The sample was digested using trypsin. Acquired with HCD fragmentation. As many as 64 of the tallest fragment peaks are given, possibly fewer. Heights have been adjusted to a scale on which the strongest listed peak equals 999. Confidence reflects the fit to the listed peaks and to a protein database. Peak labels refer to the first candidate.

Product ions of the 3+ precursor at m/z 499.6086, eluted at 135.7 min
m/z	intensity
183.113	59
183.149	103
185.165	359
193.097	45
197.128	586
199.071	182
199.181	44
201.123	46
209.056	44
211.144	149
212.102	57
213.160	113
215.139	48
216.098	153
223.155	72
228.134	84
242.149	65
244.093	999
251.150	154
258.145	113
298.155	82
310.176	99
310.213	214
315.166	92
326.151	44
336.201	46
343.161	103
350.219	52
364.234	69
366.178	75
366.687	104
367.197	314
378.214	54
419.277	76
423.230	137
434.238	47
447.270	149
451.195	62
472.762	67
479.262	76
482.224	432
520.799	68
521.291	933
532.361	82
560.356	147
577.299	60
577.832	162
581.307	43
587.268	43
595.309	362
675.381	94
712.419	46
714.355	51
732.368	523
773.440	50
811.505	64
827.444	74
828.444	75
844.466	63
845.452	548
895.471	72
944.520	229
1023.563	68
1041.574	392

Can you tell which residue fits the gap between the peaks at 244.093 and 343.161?
Observed difference: 99.068. Matching residue: valine (V). Residue mass: 99.068.

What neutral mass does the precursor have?
Applying (m/z − 1.00728) × 3 yields 1495.804 Da.

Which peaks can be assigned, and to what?
mz,ion
183.149,int(LP-CO)
185.165,int(VL-CO)
197.128,int(PV)
211.144,int(LP)
213.160,int(VL)
216.098,a3
223.155,int(LH-CO)
228.134,int(GAV)
244.093,b3
251.150,int(LH)
298.155,y5^2+
310.176,y2
310.213,int(VLP)
315.166,a4
343.161,b4
350.219,int(VLH)
364.234,int(LHL)
366.178,int(HLN(deam))
366.687,y6^2+
367.197,y3
423.230,y7^2+
447.270,int(PVLH)
472.762,y8^2+
479.262,int(LHLN(deam))
482.224,y4
521.291,y9^2+
560.356,int(PVLHL)
577.832,y10^2+
595.309,y5
675.381,int(PVLHLN(deam))
732.368,y6
845.452,y7
944.520,y8
1041.574,y9

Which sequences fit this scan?
1. DGAVLPVLHLN(deam)GYK: 0.99

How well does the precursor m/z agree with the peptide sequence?
That is an error of +0.3 ppm, since the calculated m/z is 499.6084.